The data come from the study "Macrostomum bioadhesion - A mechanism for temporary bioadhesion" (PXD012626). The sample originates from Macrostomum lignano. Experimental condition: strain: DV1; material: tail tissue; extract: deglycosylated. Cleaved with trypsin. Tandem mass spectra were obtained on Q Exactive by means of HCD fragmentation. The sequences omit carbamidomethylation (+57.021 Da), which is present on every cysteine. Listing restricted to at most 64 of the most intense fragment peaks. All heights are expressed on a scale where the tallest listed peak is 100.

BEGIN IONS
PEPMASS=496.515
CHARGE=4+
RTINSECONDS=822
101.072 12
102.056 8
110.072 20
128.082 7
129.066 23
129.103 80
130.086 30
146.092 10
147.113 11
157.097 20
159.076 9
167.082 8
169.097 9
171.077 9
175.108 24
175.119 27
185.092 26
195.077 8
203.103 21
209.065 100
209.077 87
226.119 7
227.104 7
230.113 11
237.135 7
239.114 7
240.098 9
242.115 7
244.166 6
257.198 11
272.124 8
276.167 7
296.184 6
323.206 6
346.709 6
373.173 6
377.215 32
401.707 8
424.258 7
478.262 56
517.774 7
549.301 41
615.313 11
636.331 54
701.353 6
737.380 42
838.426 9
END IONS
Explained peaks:
* 175.12 = y1
* 276.17 = y2
* 377.22 = y3
* 478.26 = y4
* 549.30 = y5
* 636.33 = y6
* 737.38 = y7
* 838.43 = y8
* 257.20 = b2
* 129.10 = b2++
* 101.07 = imm(Q)
Proposed sequence: KKPATTTTQSTTTSATTTR
Estimated confidence: 0.99
Modified residues: none; Calculated mass: 1982.0280 Da; Matched intensity: 40%; Bonds covered: 9 of 18; Observed mass: 1982.031 Da; Order taken from the database: P3-T11